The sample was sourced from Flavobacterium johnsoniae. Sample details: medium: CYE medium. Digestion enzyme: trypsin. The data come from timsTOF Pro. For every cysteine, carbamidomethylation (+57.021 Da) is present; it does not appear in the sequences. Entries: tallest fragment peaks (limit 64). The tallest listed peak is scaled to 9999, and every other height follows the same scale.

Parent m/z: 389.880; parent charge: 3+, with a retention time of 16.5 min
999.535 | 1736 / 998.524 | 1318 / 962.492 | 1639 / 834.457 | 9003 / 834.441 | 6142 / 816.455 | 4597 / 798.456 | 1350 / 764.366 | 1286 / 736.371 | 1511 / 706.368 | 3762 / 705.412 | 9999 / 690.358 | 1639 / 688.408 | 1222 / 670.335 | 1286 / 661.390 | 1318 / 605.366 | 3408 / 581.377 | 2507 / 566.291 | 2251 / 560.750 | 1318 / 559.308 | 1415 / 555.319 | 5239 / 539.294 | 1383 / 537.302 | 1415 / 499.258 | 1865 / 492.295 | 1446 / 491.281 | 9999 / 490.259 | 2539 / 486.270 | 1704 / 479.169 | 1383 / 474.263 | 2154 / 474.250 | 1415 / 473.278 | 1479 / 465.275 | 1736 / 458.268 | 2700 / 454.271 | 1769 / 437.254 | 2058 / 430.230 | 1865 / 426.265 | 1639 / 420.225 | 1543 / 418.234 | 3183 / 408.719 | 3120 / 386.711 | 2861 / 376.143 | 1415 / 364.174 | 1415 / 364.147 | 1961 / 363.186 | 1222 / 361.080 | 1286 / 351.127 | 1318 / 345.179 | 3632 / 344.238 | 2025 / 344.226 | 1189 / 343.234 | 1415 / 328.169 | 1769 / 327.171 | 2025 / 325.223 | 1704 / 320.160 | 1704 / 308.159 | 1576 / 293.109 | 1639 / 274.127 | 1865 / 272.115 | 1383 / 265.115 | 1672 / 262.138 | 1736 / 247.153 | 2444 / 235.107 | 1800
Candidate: VAYETLKTDK
Chance of being right: 99%
Mods: none; Elemental formula: C52H86N12O18; Matched intensity: 33%; Cleavages seen: 6 of 9; Protein: YceI-like domain-containing protein (SAMN05444388_101123, A0A1M5FVS6); Protein's organism: Flavobacterium johnsoniae; Precursor neutral mass: 1166.618 Da; Stretches of unproven order: V1-A2, T5-L6, D9-K10
Assigned peaks: 491.281 y4, 705.412 y6, 834.457 y7, 345.179 y3-18, 408.719 y7-18^2, 490.259 y8-18^2, 364.147 internal AYE, 499.258 y8^2, 262.138 y2, 325.223 internal TLK-18, 343.234 internal TLK, 474.250 y4-17, 363.186 y3